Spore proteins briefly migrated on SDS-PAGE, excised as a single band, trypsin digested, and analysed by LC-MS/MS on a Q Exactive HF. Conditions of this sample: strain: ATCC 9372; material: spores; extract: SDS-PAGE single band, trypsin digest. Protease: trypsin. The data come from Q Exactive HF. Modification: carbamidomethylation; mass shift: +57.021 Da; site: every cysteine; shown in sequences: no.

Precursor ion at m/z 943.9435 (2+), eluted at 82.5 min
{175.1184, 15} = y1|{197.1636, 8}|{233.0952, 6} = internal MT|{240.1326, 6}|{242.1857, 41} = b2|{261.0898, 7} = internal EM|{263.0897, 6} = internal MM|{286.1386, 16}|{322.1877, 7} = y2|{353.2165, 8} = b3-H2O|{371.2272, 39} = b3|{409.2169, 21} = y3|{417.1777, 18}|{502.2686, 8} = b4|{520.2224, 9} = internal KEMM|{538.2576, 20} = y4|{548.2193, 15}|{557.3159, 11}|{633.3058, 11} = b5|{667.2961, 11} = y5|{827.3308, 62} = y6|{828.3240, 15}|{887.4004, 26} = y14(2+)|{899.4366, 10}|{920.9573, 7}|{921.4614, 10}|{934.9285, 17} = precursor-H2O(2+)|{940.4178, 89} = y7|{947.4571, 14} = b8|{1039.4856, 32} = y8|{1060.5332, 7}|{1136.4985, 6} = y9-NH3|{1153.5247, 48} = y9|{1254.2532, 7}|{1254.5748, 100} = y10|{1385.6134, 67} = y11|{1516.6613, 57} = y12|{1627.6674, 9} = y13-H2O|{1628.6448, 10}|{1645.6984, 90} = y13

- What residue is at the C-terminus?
  Arginine, symbol R.

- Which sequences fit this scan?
  LKEMMTNVICEESFR
Conf.: 99%
Also possible: nothing close

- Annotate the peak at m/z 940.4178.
  The ion at m/z 940.4178 is y7, corresponding to the last 7 residues (ICEESFR), charge 1+.